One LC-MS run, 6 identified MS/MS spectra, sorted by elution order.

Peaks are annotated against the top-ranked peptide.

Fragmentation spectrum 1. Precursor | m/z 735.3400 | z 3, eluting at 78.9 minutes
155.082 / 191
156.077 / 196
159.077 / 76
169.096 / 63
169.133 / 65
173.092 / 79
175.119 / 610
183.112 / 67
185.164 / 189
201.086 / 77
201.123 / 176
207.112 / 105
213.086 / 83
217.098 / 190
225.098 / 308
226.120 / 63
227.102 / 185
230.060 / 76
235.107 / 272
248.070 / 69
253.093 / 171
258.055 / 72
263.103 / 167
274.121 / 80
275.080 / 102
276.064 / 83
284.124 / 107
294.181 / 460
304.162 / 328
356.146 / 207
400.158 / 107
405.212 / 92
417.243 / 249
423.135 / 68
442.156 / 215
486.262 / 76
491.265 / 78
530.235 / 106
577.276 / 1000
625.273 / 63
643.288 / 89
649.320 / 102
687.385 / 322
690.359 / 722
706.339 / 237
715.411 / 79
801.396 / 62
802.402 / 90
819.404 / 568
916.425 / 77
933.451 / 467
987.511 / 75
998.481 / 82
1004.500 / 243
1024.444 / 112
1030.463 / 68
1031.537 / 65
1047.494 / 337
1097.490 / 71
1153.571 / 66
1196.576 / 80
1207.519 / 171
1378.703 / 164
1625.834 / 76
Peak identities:
* 175.119 = y1
* 201.123 = a2
* 207.112 = int(SF-28)
* 217.098 = int(SF-18)
* 235.107 = int(SF)
* 248.070 = int(DC[Carbamidomethyl]-28)
* 263.103 = int(FD)
* 274.121 = int(IC[Carbamidomethyl])
* 275.080 = int(C[Carbamidomethyl]N)
* 276.064 = int(DC[Carbamidomethyl])
* 304.162 = y2
* 417.243 = y3
* 423.135 = int(FDC[Carbamidomethyl])
* 577.276 = y4
* 690.359 = y5
* 801.396 = y6-18
* 819.404 = y6
* 916.425 = y7-17
* 933.451 = y7
* 1030.463 = y8-17
* 1047.494 = y8
* 1207.519 = y9
Candidate sequences:
1. [Acetyl]-VSFVLFFDC[Carbamidomethyl]NNEIC[Carbamidomethyl]IER 99%
Bonds covered: 9 of 16
Species: Homo sapiens

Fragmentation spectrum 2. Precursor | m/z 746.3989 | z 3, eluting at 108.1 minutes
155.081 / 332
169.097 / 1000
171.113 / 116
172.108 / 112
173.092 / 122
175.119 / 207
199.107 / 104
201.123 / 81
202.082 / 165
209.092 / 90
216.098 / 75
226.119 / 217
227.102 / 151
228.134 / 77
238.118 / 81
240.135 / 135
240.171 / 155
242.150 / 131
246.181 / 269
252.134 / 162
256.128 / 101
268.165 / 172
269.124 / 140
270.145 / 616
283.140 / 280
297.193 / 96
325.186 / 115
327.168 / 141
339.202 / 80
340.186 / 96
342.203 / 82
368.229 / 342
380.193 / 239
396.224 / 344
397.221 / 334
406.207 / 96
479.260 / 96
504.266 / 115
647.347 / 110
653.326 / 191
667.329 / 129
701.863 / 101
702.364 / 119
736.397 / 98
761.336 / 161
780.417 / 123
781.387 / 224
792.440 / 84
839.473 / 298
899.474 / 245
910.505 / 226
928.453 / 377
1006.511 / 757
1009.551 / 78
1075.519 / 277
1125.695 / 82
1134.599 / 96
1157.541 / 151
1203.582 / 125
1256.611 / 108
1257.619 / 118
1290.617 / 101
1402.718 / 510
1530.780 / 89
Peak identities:
* 171.113 = b2
* 226.119 = int(GAP)
* 228.134 = int(GIG)
* 238.118 = int(TPG-18)
* 240.171 = a3
* 242.150 = int(IGA)
* 246.181 = y2
* 252.134 = int(PAT-18)
* 256.128 = int(TPG)
* 268.165 = b3
* 269.124 = int(PGN)
* 270.145 = int(PAT)
* 283.140 = int(GAPG)
* 325.186 = int(PGIG)
* 327.168 = int(ATPG)
* 339.202 = b4
* 340.186 = int(PEL)
* 396.224 = int(PGIGA)
* 397.221 = int(PGNK)
* 504.266 = y4
* 667.329 = y5
* 701.863 = y12^2
* 702.364 = y12^2 13C
* 761.336 = int(PELYEE)
* 780.417 = y6
* 899.474 = y17^2
* 1006.511 = y8
* 1134.599 = y9
* 1402.718 = y12
* 1530.780 = y14
Candidate sequences:
1. GIPATPGIGAPGNKPELYEEVK 99%
Bonds covered: 12 of 21
Species: Homo sapiens

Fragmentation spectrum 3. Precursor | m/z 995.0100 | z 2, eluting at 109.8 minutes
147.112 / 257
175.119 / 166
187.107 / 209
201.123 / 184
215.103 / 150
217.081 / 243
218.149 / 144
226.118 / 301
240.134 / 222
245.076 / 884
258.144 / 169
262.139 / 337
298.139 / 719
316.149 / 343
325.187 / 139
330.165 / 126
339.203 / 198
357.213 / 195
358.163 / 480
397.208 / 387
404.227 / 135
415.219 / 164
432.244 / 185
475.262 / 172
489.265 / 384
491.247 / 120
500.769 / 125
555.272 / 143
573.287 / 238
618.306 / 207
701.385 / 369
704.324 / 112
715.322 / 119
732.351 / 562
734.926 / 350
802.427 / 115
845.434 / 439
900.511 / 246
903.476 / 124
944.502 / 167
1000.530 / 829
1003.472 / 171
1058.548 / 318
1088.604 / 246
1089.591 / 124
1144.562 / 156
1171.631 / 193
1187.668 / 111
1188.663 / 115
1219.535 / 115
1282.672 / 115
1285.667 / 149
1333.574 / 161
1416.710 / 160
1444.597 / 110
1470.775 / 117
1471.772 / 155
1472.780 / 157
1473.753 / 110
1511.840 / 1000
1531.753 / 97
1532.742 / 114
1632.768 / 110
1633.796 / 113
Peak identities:
* 147.112 = y1
* 240.134 = b2-18
* 258.144 = b2
* 262.139 = y2
* 330.165 = int(EVT)
* 339.203 = b3-18
* 357.213 = b3
* 415.219 = y4-17
* 432.244 = y4
* 489.265 = y5
* 555.272 = b5-18
* 573.287 = b5
* 618.306 = y6
* 704.324 = b6
* 715.322 = y7-17
* 732.351 = y7
* 845.434 = y8
* 944.502 = y9
* 1058.548 = y10
* 1144.562 = b10
* 1171.631 = y11
* 1285.667 = y12
* 1416.710 = y13
* 1531.753 = y14
Candidate sequences:
1. KEVTDMNLNVINEGGIDK 90%
Bonds covered: 15 of 17
Species: Homo sapiens
Likely co-fragmented peptide: DVTVLQNTDGNNNEAWAK (2+, m/z 994.97): b2 215.103, y2 218.149, b3 316.149, y3 404.227, y4 475.262, y11 1219.535, y12 1333.574

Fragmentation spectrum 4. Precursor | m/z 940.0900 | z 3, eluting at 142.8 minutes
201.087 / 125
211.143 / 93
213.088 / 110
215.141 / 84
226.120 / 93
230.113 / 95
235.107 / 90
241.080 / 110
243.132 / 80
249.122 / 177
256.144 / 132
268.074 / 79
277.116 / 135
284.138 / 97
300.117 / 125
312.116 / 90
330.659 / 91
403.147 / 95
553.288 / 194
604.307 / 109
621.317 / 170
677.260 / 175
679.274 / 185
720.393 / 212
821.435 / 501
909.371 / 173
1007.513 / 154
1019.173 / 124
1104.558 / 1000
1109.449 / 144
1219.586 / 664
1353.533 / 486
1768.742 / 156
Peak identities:
* 201.087 = int(EA)
* 213.088 = int(PD)
* 230.113 = int(QT)
* 256.144 = int(PW-28)
* 284.138 = int(PW)
* 621.317 = y6
* 677.260 = b13^2
* 679.274 = b7
* 720.393 = y7
* 821.435 = y8
* 909.371 = b9
* 1007.513 = y9
* 1104.558 = y10
* 1109.449 = b11
* 1219.586 = y11
* 1353.533 = b13
Candidate sequences:
1. SNHGPDATEAEEDFVDPWTVQTSSAK 90%
Bonds covered: 10 of 25
Species: Homo sapiens

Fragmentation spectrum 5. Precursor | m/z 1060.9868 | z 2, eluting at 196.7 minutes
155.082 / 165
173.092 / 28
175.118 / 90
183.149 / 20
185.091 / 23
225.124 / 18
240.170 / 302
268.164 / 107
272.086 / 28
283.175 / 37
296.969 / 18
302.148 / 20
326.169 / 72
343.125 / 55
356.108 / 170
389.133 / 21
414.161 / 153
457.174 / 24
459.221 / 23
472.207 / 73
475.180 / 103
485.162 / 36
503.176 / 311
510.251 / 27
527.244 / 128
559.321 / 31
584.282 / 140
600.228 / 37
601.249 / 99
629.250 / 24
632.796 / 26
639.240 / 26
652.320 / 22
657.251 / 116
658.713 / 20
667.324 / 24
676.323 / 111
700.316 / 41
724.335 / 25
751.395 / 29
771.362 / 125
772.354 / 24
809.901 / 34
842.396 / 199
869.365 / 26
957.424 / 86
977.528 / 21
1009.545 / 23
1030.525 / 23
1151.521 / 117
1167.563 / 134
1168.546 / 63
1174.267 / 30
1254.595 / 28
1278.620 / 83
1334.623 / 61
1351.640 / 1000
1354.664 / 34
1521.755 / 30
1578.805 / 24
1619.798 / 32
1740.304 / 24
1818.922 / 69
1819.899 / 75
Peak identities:
* 155.082 = int(PG)
* 175.118 = y1
* 185.091 = int(PS)
* 268.164 = int(PGI)
* 302.148 = int(FPG)
* 326.169 = int(PLD)
* 356.108 = b3
* 472.207 = y3
* 475.180 = a4
* 485.162 = b4-18
* 503.176 = b4
* 527.244 = y9-17^2
* 584.282 = y10^2
* 600.228 = b5
* 601.249 = y4
* 639.240 = b6-18
* 657.251 = b6
* 667.324 = y12-18^2
* 676.323 = y12^2
* 700.316 = y5
* 771.362 = y6
* 809.901 = y15^2
* 842.396 = y7
* 957.424 = y8
* 1167.563 = y10
* 1254.595 = y11
* 1334.623 = y12-17
* 1351.640 = y12
* 1521.755 = y14
Candidate sequences:
1. [Gln->pyro-Glu]-QDEFPGIPSPLDAAVEC[Carbamidomethyl]HR 99%
Bonds covered: 14 of 18
Species: Homo sapiens

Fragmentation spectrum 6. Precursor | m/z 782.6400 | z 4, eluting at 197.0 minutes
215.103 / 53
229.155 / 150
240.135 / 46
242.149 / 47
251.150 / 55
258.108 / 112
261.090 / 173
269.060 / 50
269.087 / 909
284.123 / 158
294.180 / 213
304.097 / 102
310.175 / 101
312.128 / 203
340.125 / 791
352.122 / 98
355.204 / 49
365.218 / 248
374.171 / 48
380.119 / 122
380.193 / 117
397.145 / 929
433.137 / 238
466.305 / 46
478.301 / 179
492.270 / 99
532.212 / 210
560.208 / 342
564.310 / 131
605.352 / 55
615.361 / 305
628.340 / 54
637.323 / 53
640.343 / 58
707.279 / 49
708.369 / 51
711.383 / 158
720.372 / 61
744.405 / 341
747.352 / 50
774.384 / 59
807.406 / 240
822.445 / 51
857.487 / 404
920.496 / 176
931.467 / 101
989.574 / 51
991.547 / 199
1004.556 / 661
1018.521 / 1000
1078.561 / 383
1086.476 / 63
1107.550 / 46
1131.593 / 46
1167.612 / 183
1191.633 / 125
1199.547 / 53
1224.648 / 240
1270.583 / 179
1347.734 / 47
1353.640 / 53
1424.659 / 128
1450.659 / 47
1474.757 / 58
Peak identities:
* 294.180 = y2
* 365.218 = y3
* 380.193 = int(LEH)
* 478.301 = y4
* 615.361 = y5
* 744.405 = y6
* 857.487 = y7
* 1004.556 = y8
* 1167.612 = y9
* 1224.648 = y10
Candidate sequences:
1. VWIDVGSRFETEKNNGAGYFLEHLAFK 90%
Bonds covered: 9 of 26
Species: Homo sapiens

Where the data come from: Derived from Homo sapiens. Experimental condition: material: colon mucosa biopsy (sigmoid); clinical group: ulcerative colitis (non-inflamed tissue); method: nanoLC C18, Q Exactive Plus, positive DDA, label-free. These are HCD spectra.